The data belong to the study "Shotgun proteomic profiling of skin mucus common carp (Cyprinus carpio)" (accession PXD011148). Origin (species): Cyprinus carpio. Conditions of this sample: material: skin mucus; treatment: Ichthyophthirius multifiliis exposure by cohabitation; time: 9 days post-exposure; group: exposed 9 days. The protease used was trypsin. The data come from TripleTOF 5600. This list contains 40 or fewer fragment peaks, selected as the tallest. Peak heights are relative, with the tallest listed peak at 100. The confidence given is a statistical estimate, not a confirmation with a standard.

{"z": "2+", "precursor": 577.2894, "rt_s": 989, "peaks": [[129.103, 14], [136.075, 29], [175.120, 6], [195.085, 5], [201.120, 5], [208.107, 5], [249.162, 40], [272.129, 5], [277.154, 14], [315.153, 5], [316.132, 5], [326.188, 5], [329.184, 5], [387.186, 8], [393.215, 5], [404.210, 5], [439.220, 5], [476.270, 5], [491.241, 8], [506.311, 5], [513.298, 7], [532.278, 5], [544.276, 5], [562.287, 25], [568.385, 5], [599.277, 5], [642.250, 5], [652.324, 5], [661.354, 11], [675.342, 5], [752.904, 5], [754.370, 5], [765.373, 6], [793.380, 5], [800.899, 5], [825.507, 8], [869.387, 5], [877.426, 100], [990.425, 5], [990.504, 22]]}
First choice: YLSEVASGEAK 99%
PTMs: none
Precursor error: -1.8 ppm
Explained intensity: 68%
Precursor neutral mass: 1152.564 Da
Order not shown by the fragments: S3-E4, G8-K11
What each peak is: 129.103 y1-H2O; 136.075 Imm-Y; 201.120 y2-NH3; 249.162 a2; 277.154 b2; 329.184 y3-H2O; 387.186 y4-NH3; 404.210 y4; 439.220 y9++; 491.241 y5; 544.276 y6-H2O; 562.287 y6; 661.354 y7; 877.426 y9; 990.504 y10